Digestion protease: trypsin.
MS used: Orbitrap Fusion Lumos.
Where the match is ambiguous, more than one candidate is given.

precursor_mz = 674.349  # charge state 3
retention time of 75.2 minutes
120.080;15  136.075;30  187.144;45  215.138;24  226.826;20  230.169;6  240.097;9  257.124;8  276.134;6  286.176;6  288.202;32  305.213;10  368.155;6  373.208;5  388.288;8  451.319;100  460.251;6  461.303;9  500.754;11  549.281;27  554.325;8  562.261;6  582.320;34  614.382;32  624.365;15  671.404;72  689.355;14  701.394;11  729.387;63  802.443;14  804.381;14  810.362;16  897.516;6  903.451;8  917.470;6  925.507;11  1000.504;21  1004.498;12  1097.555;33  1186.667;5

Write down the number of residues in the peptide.
15 residues.

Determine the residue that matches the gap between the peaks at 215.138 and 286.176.
A gap of 71.038 fits alanine (A), residue mass 71.037.

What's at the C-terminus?
Lysine, written K.

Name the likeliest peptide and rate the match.
TIASFQQQLSDMGYK(tmtpro)
Est. probability: 99%

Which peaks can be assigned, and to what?
451.319  y(1)
671.404  y(3)
187.144  a(2)
614.382  y(2)
136.075  immonium Y
215.138  b(2)
1000.504  b(9)-17
120.080  immonium F
802.443  y(4)
1004.498  y(6)
305.213  intact tag
257.124  internal QQ
917.470  y(5)
276.134  internal FQ
286.176  b(3)
373.208  b(4)

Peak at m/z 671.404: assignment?
Identity of m/z 671.404: y(3) - the last 3 residues (GYK), charge 1+.

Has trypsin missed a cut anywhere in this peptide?
No missed cleavages.

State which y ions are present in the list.
y1, y2, y3, y4, y5 and y6.